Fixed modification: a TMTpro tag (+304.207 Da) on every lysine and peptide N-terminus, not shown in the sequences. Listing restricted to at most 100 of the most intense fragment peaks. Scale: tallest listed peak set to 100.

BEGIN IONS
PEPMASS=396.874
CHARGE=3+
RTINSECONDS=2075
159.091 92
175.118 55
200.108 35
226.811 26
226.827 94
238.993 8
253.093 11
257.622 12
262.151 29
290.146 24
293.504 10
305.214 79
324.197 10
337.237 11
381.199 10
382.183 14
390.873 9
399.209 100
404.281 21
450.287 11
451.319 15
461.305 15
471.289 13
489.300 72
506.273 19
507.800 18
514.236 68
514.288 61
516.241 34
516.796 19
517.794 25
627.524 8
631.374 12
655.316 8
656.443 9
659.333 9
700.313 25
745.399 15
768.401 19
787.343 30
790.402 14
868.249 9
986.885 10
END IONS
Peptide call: PSWDHSR, firm, 99%
Mods: only the fixed ones
Elemental formula: C46[13C]7H78N14[15N]2O15
Calculated monoisotopic mass: 1187.6008 Da
Explained intensity: 57%
Bond coverage: 6 of 6
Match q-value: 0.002
Neutral mass: 1187.600 Da
Assignments:
| m/z | ion |
|---|---|
| 175.118 | y1 |
| 262.151 | y2 |
| 399.209 | y3 |
| 200.108 | y3^2 |
| 514.236 | y4 |
| 257.622 | y4^2 |
| 700.313 | y5 |
| 787.343 | y6 |
| 489.300 | b2 |
| 790.402 | b4 |
| 381.199 | y3-H2O |
| 382.183 | y3-NH3 |
| 471.289 | b2-H2O |
| 461.305 | a2 |
| 390.873 | prec-H2O^3 |
| 253.093 | int(DH) |
| 159.091 | imm. W |
| 305.214 | whole tag |

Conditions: The peptides come from proteins digested with trypsin. Mass spectrometer used: Orbitrap Fusion Lumos.